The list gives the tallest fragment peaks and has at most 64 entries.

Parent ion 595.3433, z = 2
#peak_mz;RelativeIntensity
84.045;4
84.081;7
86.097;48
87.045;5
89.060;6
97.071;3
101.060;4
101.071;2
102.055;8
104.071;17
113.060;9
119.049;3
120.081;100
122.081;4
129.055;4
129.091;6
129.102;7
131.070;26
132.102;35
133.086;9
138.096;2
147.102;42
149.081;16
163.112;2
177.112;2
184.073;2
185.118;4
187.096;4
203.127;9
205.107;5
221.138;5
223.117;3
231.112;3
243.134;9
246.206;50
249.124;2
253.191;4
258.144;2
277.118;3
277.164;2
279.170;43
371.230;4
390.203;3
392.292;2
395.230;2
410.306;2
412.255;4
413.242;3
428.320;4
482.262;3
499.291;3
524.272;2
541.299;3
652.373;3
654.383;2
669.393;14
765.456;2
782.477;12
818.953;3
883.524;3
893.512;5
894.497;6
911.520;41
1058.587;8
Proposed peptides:
1. KELQGLLEFL (near certain, 99%)
Chemical formula: C56H92N12O16
Calculated mass: 1188.6754 Da
Error: -2.8 ppm
Bonds covered: 7 of 9
Taxon: Homo sapiens
Stretches of unproven order: K1-E2, G5-L6
Identified fragments: y1 at 132.102, y2 at 279.170, b2 at 258.144, b3 at 371.230, b4 at 499.291, b6 at 669.393, b7 at 782.477, b8 at 911.520, b9 at 1058.587, y3-18 at 390.203, b4-17 at 482.262, b6-17 at 652.373, b7-17 at 765.456, b8-18 at 893.512, b8-17 at 894.497, a8 at 883.524, internal EL at 243.134, internal EF-28 at 249.124, internal EF at 277.118, internal LQGL at 412.255, internal GLLE at 413.242, imm. E-18 at 84.045, imm. K-17 at 84.081, imm. L/I at 86.097, imm. Q at 101.071, imm. E at 102.055, imm. F at 120.081

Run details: Sample source (organism): Homo sapiens. Recorded for this sample: strain: HMy2.C1R transfected with HLA-B*40:02; material: B lymphoblastoid cells; extract: HLA class I-bound peptides (W6/32 immunoaffinity, acid elution). No digest: the peptides were measured without adding a protease. Instrument used: Q Exactive. Fragmentation used: HCD.